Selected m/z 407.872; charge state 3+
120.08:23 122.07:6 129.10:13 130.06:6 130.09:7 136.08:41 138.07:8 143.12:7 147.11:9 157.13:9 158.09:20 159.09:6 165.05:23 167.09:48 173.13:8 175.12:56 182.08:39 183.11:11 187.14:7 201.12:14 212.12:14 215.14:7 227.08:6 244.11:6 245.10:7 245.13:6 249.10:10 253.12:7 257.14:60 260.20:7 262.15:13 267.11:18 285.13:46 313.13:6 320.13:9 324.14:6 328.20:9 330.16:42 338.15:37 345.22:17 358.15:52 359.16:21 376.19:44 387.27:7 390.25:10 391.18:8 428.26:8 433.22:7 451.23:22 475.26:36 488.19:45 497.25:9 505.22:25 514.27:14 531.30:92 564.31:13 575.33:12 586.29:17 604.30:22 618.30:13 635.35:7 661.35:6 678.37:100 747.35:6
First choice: H[+57.0215]YFIEVNSR, probability 0.40; alternatively [+57.0215]-HYFIEVNSR, probability 0.30
Assignments, assuming the first:
| m/z | ion |
|---|---|
| 120.08 | Imm-F |
| 136.08 | Imm-Y |
| 158.09 | y1-NH3 |
| 167.09 | a1 |
| 175.12 | y1 |
| 244.11 | b3-H2O²⁺ |
| 245.13 | y2-NH3 |
| 262.15 | y2 |
| 330.16 | a2 |
| 358.15 | b2 |
| 359.16 | y3-NH3 |
| 376.19 | y3 |
| 475.26 | y4 |
| 505.22 | b3 |
| 586.29 | y5-H2O |
| 604.30 | y5 |
| 618.30 | b4 |
| 747.35 | b5 |

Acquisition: organism=Homo sapiens. The proteins underwent trypsin digestion. MS2 spectra: HCD, acquired on LTQ Orbitrap Elite.